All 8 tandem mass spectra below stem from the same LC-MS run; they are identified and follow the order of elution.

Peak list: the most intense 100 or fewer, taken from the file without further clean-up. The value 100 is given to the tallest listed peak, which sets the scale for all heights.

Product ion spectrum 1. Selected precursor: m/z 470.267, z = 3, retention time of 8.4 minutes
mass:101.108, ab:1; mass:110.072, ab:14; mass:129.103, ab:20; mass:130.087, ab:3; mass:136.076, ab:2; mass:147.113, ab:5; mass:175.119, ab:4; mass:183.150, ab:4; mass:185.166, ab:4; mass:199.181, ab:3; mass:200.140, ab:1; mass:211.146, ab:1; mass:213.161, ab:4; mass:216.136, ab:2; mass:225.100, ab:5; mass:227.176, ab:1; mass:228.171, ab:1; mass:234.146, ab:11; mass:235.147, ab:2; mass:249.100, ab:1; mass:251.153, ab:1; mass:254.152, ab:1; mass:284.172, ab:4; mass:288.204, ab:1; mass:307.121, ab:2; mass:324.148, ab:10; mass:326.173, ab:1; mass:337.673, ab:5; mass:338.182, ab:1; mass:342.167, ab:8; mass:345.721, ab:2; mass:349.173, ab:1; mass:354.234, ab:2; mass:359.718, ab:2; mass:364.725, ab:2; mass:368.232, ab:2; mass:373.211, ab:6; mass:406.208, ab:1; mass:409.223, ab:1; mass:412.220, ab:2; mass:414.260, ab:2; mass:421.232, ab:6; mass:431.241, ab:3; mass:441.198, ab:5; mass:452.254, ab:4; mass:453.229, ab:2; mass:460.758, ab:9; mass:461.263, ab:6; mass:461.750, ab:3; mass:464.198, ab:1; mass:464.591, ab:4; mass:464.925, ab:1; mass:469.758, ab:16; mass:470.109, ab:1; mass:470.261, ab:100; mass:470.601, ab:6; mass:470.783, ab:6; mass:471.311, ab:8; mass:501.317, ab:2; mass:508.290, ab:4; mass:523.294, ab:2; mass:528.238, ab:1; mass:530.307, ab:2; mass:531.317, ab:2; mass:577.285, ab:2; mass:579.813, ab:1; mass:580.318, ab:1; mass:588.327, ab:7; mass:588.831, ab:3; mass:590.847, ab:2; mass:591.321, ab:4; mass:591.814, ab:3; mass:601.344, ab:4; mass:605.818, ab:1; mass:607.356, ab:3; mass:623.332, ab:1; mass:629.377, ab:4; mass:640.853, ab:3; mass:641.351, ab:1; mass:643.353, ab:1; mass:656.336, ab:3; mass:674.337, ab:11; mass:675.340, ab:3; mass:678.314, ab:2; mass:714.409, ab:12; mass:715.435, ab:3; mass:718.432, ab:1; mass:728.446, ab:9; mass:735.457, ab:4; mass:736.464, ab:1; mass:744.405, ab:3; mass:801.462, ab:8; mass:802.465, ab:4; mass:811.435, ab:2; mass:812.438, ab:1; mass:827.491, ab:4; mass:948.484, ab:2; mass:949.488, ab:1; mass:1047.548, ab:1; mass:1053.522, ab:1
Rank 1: KVKEIHPLDDSK
Confidence: 99%
Also possible: -
Chemical formula: C62H105N17O20
Calculated mass: 1407.7722 Da
Bonds covered: 10 of 11
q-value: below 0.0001
Organism: Methanococcus maripaludis
Annotation: 101.108 a1, 110.072 imm H, 129.103 y1-H2O, 130.087 y1-NH3, 147.113 y1, 211.146 b2-NH3, 216.136 y2-H2O, 228.171 b2, 234.146 y2, 235.147 y2+i, 326.173 internal PLD, 337.673 y6²⁺, 349.173 y3, 359.718 b6-NH3²⁺, 368.232 b6²⁺, 406.208 y7²⁺, 441.198 internal PLDD, 464.198 y4, 464.591 precursor-NH3³⁺, 464.925 precursor-NH3³⁺+i, 508.290 internal KEIH, 577.285 y5, 579.813 b10-NH3²⁺, 580.318 b10-NH3²⁺+i, 588.327 b10²⁺, 588.831 b10²⁺+i, 591.321 y10²⁺, 623.332 b11-NH3²⁺, 640.853 y11²⁺, 641.351 y11²⁺+i, 656.336 y6-H2O, 674.337 y6, 675.340 y6+i, 718.432 b6-NH3, 735.457 b6, 736.464 b6+i, 1053.522 y9

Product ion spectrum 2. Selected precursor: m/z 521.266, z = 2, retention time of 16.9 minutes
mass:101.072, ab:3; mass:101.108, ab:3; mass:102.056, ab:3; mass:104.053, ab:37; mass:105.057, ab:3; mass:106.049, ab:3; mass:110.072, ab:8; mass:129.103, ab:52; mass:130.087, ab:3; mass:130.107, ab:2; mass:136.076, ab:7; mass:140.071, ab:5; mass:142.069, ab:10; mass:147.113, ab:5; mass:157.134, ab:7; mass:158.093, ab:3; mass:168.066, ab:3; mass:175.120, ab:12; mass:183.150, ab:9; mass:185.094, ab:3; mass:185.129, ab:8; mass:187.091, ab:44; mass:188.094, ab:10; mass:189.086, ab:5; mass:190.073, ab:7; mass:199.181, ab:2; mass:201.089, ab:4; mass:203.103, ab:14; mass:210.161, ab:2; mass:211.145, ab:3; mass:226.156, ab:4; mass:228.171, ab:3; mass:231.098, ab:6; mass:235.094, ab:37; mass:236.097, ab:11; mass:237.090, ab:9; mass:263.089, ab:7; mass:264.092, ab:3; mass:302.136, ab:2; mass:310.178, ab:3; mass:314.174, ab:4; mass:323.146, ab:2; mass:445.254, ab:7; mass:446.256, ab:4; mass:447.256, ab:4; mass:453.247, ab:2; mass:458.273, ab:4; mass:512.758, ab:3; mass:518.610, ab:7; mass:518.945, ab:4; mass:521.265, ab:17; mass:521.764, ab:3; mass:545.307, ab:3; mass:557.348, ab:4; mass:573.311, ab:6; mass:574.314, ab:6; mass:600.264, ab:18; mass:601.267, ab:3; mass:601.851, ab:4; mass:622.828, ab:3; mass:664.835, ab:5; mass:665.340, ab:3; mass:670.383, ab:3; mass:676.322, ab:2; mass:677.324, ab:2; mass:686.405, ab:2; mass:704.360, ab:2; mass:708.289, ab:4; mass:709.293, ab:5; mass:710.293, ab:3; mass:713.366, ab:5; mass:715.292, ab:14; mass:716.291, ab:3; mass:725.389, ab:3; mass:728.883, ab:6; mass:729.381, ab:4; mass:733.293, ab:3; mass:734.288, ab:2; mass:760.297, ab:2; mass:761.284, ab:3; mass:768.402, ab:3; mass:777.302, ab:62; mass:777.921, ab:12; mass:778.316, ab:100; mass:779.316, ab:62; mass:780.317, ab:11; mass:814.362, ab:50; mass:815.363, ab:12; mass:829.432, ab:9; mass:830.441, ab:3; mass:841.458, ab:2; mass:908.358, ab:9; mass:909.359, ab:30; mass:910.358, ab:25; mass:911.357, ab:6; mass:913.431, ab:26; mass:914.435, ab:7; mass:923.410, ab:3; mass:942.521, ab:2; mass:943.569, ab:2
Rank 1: KVVDYMMR
Confidence: 99%
Also possible: -
Chemical formula: C45H76N12O12S2
Calculated mass: 1040.5147 Da
Bonds covered: 5 of 7
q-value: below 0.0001
Organism: Methanococcus maripaludis
Annotation: 101.108 a1, 104.053 imm M, 105.057 imm M+i, 136.076 imm Y, 158.093 y1-NH3, 175.120 y1, 210.161 b2-H2O, 211.145 b2-NH3, 228.171 b2, 314.174 internal VVD, 512.758 precursor-NH3²⁺, 521.265 precursor²⁺, 521.764 precursor²⁺+i, 600.264 y4, 601.267 y4+i, 715.292 y5, 716.291 y5+i, 814.362 y6, 815.363 y6+i, 913.431 y7, 914.435 y7+i

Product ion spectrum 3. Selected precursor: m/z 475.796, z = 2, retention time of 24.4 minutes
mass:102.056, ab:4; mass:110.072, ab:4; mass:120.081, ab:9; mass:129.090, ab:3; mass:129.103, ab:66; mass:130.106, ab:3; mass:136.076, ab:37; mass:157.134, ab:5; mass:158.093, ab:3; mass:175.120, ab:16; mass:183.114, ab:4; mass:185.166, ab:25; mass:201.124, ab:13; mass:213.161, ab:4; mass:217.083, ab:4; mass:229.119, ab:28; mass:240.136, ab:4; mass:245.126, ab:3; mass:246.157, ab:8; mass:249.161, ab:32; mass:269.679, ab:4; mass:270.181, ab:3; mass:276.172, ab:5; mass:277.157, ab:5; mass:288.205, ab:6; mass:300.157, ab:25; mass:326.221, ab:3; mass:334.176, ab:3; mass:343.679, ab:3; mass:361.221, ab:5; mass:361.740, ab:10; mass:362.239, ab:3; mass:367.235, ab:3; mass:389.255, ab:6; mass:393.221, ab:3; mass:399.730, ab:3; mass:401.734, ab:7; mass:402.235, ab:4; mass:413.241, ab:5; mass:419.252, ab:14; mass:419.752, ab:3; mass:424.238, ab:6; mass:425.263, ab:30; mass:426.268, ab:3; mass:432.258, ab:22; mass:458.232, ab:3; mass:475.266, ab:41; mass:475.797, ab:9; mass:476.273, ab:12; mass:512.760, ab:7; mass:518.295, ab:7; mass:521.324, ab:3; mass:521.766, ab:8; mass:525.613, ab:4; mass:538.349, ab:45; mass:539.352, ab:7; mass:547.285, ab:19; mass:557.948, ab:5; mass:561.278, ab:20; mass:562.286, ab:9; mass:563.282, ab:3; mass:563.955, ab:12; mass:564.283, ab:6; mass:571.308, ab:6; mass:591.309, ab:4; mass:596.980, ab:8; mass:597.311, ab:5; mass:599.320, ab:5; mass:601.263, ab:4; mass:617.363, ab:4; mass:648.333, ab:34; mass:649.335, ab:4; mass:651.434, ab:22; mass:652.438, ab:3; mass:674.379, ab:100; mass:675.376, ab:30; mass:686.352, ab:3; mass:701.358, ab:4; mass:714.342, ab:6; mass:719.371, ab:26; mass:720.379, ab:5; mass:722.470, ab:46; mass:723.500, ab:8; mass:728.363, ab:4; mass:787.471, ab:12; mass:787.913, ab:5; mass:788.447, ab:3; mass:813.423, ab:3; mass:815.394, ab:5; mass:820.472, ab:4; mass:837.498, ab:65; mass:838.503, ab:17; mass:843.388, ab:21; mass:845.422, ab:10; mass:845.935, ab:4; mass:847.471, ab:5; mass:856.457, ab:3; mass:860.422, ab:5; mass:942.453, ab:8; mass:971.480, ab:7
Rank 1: IDALLHLR
Confidence: 99%
Also possible: -
Chemical formula: C43H75N13O11
Calculated mass: 949.5709 Da
Bonds covered: 7 of 7
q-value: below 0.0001
Organism: Nitratidesulfovibrio vulgaris
Annotation: 110.072 imm H, 158.093 y1-NH3, 175.120 y1, 201.124 a2, 229.119 b2, 269.679 y4²⁺, 288.205 y2, 300.157 b3, 326.221 y5²⁺, 361.740 y6²⁺, 362.239 y6²⁺+i, 413.241 b4, 419.252 y7²⁺, 419.752 y7²⁺+i, 425.263 y3, 426.268 y3+i, 475.797 precursor²⁺, 521.324 y4-NH3, 538.349 y4, 539.352 y4+i, 651.434 y5, 652.438 y5+i, 722.470 y6, 820.472 y7-NH3, 837.498 y7, 838.503 y7+i
Probable second peptide in the scan: LVDEARELEKATDAVSR [z=4] - 213.161 b2, 361.221 y3, 432.258 y4, 547.285 y5, 648.333 y6, 719.371 y7, 847.471 y8

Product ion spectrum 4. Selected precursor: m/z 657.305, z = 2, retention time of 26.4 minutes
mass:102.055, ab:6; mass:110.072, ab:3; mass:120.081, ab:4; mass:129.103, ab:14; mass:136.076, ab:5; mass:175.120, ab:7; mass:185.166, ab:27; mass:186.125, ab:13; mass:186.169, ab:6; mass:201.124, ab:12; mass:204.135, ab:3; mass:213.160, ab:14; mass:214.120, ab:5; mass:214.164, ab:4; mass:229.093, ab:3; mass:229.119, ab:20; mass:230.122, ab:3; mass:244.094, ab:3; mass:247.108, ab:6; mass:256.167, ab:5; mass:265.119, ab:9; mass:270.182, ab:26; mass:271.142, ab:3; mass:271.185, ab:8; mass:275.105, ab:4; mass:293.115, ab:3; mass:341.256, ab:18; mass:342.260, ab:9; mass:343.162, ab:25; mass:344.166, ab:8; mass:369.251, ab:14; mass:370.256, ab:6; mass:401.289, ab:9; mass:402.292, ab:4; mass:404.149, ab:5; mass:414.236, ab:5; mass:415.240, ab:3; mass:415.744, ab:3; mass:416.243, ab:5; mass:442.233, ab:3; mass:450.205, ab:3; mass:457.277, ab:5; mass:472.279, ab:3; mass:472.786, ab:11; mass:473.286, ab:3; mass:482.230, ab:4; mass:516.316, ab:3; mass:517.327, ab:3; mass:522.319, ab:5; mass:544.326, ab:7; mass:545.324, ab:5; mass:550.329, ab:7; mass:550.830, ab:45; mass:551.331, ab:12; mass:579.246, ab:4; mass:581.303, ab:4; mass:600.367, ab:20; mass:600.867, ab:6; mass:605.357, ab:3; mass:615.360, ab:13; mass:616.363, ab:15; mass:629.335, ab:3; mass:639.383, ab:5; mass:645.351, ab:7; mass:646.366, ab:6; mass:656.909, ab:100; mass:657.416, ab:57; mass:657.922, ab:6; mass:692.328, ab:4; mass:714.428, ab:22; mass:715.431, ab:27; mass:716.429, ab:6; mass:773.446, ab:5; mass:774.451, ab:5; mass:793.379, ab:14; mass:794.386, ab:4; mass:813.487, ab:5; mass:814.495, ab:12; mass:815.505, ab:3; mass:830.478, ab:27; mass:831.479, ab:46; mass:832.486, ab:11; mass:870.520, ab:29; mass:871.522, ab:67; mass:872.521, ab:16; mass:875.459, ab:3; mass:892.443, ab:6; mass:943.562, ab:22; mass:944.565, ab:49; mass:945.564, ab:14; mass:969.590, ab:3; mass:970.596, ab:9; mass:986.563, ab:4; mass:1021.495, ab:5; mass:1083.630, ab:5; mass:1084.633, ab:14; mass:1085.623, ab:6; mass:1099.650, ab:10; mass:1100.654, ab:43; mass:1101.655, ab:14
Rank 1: EYEVTIEDMGK
Confidence: 90%
Also possible: -
Chemical formula: C56H88N12O22S
Calculated mass: 1312.5857 Da
Bonds covered: 7 of 10
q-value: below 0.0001
Organism: Methanococcus maripaludis
Annotation: 102.055 a1, 129.103 y1-H2O, 136.076 imm Y, 186.125 y2-H2O, 204.135 y2, 265.119 a2, 275.105 b2-H2O, 293.115 b2, 404.149 b3-H2O, 450.205 y4, 579.246 y5, 692.328 y6, 793.379 y7, 794.386 y7+i, 892.443 y8, 1021.495 y9
Probable second peptide in the scan: VENVGVVAAQLGR [z=2] - 175.120 y1, 229.119 b2, 343.162 b3, 442.233 b4, 473.286 y4, 544.326 y5, 615.360 y6, 714.428 y7, 870.520 y9, 969.590 y10, 1083.630 y11

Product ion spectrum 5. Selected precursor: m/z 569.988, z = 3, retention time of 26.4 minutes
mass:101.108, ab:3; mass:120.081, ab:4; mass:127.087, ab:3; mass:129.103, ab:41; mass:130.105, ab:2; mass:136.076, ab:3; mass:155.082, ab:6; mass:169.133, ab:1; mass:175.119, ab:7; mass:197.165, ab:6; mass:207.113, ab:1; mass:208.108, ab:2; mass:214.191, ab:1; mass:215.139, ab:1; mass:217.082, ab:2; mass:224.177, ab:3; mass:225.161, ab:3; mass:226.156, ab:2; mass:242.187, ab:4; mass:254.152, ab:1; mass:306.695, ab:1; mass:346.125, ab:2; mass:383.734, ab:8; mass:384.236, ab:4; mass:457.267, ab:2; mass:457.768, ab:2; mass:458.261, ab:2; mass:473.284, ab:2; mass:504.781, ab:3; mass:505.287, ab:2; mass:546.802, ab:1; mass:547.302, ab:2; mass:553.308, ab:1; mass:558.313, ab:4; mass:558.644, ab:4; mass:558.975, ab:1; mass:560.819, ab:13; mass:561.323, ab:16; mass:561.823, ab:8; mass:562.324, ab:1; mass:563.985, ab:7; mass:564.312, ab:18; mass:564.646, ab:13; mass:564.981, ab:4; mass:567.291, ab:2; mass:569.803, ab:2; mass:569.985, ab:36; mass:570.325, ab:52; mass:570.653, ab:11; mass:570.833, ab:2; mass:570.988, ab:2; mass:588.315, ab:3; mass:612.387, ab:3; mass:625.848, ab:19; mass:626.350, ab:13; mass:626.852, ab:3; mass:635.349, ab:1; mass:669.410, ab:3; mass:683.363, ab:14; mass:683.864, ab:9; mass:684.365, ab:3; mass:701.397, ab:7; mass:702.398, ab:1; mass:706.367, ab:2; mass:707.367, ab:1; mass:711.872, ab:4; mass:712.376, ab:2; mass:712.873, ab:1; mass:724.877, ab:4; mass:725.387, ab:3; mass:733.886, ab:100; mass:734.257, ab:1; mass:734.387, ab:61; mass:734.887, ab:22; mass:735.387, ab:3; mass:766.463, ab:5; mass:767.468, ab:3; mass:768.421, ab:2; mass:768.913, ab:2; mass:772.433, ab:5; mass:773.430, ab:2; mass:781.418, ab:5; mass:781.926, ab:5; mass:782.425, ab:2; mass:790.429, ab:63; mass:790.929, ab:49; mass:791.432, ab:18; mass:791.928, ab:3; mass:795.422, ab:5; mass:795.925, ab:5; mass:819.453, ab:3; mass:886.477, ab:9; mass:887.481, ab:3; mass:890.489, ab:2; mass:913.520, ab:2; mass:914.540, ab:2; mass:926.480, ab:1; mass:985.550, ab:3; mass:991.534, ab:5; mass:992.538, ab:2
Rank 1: KLTDEITALRTQYR
Confidence: 99%
Also possible: -
Chemical formula: C74H126N22O24
Calculated mass: 1706.9315 Da
Bonds covered: 9 of 13
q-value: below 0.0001
Organism: Nitratidesulfovibrio vulgaris
Annotation: 101.108 a1, 136.076 imm Y, 175.119 y1, 214.191 a2, 215.139 internal LT, 217.082 internal TD, 224.177 b2-H2O, 225.161 b2-NH3, 242.187 b2, 346.125 internal TDE, 458.261 b4, 504.781 y8²⁺, 505.287 y8²⁺+i, 561.323 y9²⁺, 561.823 y9²⁺+i, 562.324 y9²⁺+2i, 563.985 precursor-H2O³⁺, 564.312 precursor-NH3³⁺, 564.646 precursor-NH3³⁺+i, 564.981 precursor-NH3³⁺+2i, 567.291 y4, 569.985 precursor³⁺, 570.325 precursor³⁺+i, 625.848 y10²⁺, 626.350 y10²⁺+i, 626.852 y10²⁺+2i, 683.363 y11²⁺, 683.864 y11²⁺+i, 684.365 y11²⁺+2i, 706.367 y5-NH3, 707.367 y5-NH3+i, 724.877 y12-H2O²⁺, 733.886 y12²⁺, 734.387 y12²⁺+i, 734.887 y12²⁺+2i, 735.387 y12²⁺+3i, 781.418 y13-H2O²⁺, 781.926 y13-H2O²⁺+i, 782.425 y13-H2O²⁺+2i, 790.429 y13²⁺, 790.929 y13²⁺+i, 791.432 y13²⁺+2i, 791.928 y13²⁺+3i, 819.453 y6-NH3, 890.489 y7-NH3, 985.550 b9, 991.534 y8-NH3, 992.538 y8-NH3+i

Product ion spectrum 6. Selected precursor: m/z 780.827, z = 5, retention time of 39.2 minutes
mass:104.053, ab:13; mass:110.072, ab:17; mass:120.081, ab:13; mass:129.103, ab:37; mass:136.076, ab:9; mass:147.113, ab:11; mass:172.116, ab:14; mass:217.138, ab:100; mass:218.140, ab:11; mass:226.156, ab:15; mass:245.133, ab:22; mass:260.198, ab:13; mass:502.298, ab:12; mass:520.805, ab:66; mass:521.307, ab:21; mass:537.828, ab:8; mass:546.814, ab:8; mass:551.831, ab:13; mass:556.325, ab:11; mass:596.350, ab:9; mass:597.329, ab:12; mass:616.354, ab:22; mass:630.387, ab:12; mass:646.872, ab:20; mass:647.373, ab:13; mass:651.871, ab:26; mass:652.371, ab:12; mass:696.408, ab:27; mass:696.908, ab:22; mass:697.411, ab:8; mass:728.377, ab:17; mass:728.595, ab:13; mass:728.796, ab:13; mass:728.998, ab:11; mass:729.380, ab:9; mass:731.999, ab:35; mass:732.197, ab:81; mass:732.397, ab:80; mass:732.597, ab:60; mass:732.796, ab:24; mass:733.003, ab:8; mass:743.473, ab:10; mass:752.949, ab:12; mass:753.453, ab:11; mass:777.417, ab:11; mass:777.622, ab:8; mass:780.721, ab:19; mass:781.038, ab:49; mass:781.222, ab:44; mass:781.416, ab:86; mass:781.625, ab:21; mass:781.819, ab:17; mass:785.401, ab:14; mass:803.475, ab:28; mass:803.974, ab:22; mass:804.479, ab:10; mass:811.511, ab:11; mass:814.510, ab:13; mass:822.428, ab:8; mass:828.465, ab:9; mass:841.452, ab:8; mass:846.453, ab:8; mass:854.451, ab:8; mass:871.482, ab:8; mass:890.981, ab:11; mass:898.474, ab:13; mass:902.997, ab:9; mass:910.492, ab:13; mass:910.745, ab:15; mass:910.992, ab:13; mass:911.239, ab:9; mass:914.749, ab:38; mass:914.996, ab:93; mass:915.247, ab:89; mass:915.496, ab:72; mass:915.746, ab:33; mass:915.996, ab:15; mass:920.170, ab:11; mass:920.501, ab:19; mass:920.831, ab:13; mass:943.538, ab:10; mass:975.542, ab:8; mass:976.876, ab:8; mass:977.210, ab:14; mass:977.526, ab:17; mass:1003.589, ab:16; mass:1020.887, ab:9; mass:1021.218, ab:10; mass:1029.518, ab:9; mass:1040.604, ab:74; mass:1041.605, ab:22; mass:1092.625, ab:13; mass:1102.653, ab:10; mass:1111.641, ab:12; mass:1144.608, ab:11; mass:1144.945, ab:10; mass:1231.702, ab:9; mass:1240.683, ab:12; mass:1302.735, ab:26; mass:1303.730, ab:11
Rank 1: MIPKEEIMGIFEKYNKDEVTIVTVGSHTSLHILK
Confidence: 99%
Also possible: -
Chemical formula: C176H287N43O52S2
Calculated mass: 3899.0577 Da
Bonds covered: 15 of 33
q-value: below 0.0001
Organism: Methanococcus maripaludis
Annotation: 104.053 imm M, 110.072 imm H, 120.081 imm F, 129.103 y1-H2O, 136.076 imm Y, 147.113 y1, 217.138 a2, 218.140 a2+i, 245.133 b2, 260.198 y2, 502.298 y14³⁺, 546.814 y10²⁺, 596.350 y11²⁺, 597.329 internal PKEEI, 646.872 y12²⁺, 647.373 y12²⁺+i, 696.408 y13²⁺, 696.908 y13²⁺+i, 697.411 y13²⁺+2i, 728.377 b6, 731.999 y32⁵⁺, 732.197 y32⁵⁺+i, 732.397 y32⁵⁺+2i, 732.597 y32⁵⁺+3i, 752.949 y14²⁺, 753.453 y14²⁺+i, 777.417 precursor-NH3⁵⁺, 777.622 precursor-NH3⁵⁺+i, 803.475 y15²⁺, 803.974 y15²⁺+i, 804.479 y15²⁺+2i, 811.511 y7, 841.452 b7, 920.170 y24³⁺, 920.501 y24³⁺+i, 920.831 y24³⁺+2i, 976.876 y26³⁺, 977.210 y26³⁺+i, 1029.518 b9, 1092.625 y10
Probable second peptide in the scan: YKLKIEEVVEAPEAIALEVAK [z=3] - 630.387 y6, 743.473 y7, 814.510 y8, 1003.589 b8, 1040.604 y10, 1102.653 b9, 1111.641 y11, 1231.702 b10, 1240.683 y12, 1302.735 b11

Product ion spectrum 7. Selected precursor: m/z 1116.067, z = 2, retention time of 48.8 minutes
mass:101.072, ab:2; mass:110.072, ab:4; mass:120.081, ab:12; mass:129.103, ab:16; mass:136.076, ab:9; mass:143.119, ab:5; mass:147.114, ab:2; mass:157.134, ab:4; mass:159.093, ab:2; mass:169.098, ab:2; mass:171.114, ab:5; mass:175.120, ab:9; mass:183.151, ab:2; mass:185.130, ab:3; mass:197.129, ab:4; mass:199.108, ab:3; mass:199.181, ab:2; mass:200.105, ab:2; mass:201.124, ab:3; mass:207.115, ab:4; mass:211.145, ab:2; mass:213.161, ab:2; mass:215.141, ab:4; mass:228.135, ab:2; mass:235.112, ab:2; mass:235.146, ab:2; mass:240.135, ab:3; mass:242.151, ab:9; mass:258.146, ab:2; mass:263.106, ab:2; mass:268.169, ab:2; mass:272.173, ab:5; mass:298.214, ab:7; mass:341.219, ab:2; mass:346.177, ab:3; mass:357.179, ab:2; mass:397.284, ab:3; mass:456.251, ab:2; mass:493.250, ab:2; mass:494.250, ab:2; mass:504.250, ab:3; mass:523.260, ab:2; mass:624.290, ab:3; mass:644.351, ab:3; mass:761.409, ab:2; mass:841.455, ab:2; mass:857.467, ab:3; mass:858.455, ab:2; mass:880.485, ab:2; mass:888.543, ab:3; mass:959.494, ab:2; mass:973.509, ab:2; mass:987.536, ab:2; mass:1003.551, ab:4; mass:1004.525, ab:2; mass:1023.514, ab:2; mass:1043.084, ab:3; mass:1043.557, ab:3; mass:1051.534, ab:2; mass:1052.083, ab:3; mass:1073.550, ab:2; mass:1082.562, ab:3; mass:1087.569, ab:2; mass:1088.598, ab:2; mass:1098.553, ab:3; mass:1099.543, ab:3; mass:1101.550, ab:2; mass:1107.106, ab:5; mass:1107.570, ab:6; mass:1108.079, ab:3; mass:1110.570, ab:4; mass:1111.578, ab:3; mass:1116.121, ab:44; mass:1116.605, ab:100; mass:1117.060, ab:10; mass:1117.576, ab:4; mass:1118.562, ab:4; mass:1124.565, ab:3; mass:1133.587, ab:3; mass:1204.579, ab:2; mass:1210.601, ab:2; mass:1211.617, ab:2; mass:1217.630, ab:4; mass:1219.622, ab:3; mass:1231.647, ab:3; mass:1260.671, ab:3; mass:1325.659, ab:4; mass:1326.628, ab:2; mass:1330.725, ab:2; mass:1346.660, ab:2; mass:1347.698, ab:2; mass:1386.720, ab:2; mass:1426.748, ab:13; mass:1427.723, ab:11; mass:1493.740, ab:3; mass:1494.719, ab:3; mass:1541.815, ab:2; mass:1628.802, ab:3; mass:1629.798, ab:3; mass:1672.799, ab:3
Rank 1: AAVVDFSDPYYDSGLMILVR
Confidence: 90%
Also possible: -
Chemical formula: C102H155N23O31S
Calculated mass: 2230.0980 Da
Bonds covered: 8 of 19
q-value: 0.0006
Organism: Nitratidesulfovibrio vulgaris
Annotation: 120.081 imm F, 136.076 imm Y, 175.120 y1, 240.135 internal SGL-H2O, 242.151 b3, 258.146 internal SGL, 341.219 b4, 456.251 b5, 888.543 y8, 1003.551 y9, 1426.748 y12, 1628.802 y14, 1629.798 y14+i

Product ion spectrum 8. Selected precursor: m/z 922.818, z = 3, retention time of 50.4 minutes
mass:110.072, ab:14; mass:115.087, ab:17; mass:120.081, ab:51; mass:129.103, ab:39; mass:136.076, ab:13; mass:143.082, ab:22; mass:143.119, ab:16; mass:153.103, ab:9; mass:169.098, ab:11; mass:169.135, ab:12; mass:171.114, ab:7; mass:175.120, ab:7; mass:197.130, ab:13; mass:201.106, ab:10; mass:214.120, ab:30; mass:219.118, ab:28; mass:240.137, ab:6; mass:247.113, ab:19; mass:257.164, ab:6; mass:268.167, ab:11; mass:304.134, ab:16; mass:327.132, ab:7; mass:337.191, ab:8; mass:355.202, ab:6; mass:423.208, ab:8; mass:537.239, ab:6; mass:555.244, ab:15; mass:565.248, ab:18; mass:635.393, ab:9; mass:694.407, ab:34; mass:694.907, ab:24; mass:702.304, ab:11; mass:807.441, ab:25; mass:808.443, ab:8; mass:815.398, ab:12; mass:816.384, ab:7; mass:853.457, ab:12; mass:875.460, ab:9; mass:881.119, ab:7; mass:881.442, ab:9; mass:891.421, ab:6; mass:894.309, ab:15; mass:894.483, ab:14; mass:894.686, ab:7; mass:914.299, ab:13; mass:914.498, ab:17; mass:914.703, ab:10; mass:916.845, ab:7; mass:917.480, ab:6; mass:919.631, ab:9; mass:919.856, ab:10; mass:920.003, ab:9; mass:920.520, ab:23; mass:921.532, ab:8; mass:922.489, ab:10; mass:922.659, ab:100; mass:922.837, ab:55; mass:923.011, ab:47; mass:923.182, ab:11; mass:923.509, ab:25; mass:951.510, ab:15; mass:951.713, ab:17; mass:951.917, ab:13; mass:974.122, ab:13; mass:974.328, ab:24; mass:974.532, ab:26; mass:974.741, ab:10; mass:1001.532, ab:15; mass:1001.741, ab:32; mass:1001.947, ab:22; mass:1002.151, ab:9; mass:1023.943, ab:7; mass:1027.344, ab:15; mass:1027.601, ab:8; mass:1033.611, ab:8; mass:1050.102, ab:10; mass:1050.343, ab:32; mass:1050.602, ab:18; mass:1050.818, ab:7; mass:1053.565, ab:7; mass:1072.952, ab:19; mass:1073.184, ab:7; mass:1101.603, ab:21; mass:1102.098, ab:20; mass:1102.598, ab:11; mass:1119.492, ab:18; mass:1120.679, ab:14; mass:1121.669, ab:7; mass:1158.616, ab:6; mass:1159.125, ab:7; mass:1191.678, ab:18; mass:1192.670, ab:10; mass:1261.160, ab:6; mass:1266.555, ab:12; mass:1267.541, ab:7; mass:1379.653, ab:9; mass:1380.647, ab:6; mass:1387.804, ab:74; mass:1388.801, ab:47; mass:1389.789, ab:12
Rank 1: M(ox)VGFNPDNIDFIPVASLLGDNVFKK
Confidence: 99%
Also possible: -
Chemical formula: C127H196N30O37S
Calculated mass: 2765.4098 Da
Bonds covered: 12 of 24
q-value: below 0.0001
Organism: Methanococcus maripaludis
Annotation: 120.081 imm F, 129.103 y1-H2O, 219.118 a2, 240.137 b3-CH4SO, 247.113 b2, 268.167 internal PVA, 304.134 b3, 327.132 internal NPD, 355.202 internal PVAS, 555.244 internal PDNID, 565.248 b5, 635.393 y5, 694.407 y13²⁺, 694.907 y13²⁺+i, 807.441 y7, 808.443 y7+i, 920.520 y8, 1033.611 y9, 1101.603 y20²⁺, 1102.098 y20²⁺+i, 1102.598 y20²⁺+2i, 1119.492 b10, 1158.616 y21²⁺, 1159.125 y21²⁺+i, 1191.678 y11, 1266.555 b11, 1379.653 b12, 1380.647 b12+i, 1387.804 y13, 1388.801 y13+i

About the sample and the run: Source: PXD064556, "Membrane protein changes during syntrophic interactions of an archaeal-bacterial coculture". Organisms in this study: Nitratidesulfovibrio vulgaris str. Hildenborough and Methanococcus maripaludis S2. The digesting enzyme was trypsin. The instrument was Orbitrap Exploris 480, and the fragmentation method was HCD.